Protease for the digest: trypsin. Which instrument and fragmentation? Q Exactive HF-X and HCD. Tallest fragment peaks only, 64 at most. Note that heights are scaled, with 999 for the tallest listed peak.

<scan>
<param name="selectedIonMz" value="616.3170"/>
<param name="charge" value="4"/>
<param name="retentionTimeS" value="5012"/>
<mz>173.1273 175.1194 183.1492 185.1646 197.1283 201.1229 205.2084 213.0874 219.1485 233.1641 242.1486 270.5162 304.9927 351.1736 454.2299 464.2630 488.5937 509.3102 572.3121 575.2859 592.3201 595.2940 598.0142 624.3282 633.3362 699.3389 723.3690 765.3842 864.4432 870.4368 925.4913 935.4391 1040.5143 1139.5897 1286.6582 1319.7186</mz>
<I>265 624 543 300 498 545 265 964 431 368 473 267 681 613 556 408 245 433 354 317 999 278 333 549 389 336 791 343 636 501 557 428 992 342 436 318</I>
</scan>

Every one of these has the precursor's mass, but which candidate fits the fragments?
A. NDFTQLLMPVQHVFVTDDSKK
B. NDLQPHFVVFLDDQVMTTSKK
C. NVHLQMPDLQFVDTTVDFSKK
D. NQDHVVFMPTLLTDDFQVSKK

Candidate C. In terms of matched b and y ions, the counts are 0 for A, 1 for B, 12 for C and 1 for D.

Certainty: confident, 99%
Fragment matches: 173.1273 internal TV-CO, 201.1229 internal TV, 213.0874 internal PD, 242.1486 internal LQ, 351.1736 b3, 454.2299 internal PDLQ, 464.2630 b4, 509.3102 y4, 575.2859 b5-NH3, 592.3201 b5, 624.3282 y5, 699.3389 y12-NH3++, 723.3690 b6, 870.4368 b15++, 925.4913 y8, 935.4391 b8, 1040.5143 y9, 1139.5897 y10, 1286.6582 y11